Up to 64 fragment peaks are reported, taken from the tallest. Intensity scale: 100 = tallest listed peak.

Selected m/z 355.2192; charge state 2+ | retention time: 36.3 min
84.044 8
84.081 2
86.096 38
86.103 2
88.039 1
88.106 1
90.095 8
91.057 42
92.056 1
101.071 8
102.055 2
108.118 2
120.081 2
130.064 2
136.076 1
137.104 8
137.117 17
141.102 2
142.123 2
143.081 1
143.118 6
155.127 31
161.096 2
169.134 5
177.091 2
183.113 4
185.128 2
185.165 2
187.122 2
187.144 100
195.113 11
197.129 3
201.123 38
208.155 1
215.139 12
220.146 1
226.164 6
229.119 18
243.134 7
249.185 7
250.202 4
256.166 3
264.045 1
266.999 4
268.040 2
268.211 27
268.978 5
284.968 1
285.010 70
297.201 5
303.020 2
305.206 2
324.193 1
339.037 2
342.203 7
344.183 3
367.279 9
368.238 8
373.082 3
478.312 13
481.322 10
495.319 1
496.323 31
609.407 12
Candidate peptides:
1. DIIAAAK[Label:13C(6)15N(2)], medium
2. DLLAAAK[Label:13C(6)15N(2)], very low
The sequence fits with Ile and with Leu.
Peak assignments (best match): 155.127: y1, 226.164: y2, 297.201: y3, 368.238: y4, 481.322: y5, 229.119: b2, 342.203: b3, 137.117: y1-H2O, 208.155: y2-H2O, 324.193: b3-H2O, 88.039: a1, 201.123: a2, 256.166: internal-IAA, 86.096: Imm-L/I

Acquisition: The specimen is from Homo sapiens. The sample: strain: HAP1; material: cells; dose: 5 µM; time: 4 hours; extract: diGly (ubiquitin remnant) peptide enrichment. Proteolysis was carried out with trypsin. Spectra from Q Exactive Plus, fragmentation method HCD.